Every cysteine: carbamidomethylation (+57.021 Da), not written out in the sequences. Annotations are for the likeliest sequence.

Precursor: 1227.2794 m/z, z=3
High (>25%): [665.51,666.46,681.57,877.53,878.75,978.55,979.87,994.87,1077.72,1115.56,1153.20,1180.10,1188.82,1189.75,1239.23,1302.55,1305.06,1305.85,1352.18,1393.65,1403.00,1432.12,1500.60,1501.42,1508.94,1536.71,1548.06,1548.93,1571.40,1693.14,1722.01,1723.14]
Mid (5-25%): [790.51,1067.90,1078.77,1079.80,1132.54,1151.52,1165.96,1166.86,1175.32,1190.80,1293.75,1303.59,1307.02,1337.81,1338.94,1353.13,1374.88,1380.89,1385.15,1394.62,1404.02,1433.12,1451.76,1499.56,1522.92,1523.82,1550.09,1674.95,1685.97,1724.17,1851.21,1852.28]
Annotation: nothing assigned
Suggested sequence: unidentified
Precursor neutral mass: 3678.816 Da

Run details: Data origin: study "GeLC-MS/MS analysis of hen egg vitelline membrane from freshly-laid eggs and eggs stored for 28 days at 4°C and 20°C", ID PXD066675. Organism: Gallus gallus. The study asks how the proteome of the hen egg vitelline membrane changes during 28 days of egg storage at 4 °C and at 20 °C. Membranes from freshly laid eggs and from stored eggs were pooled (six pools of four eggs per condition) and analysed by label-free GeLC-MS/MS in technical triplicate. Sample conditions: strain: Lohmann Tradition laying hens; material: egg vitelline membrane; time: 0 days (freshly laid); treatment: none (freshly laid). Protease for the digest: trypsin. Which instrument? LTQ Orbitrap Velos. MS2 resolution: low (0.5 m/z tolerance).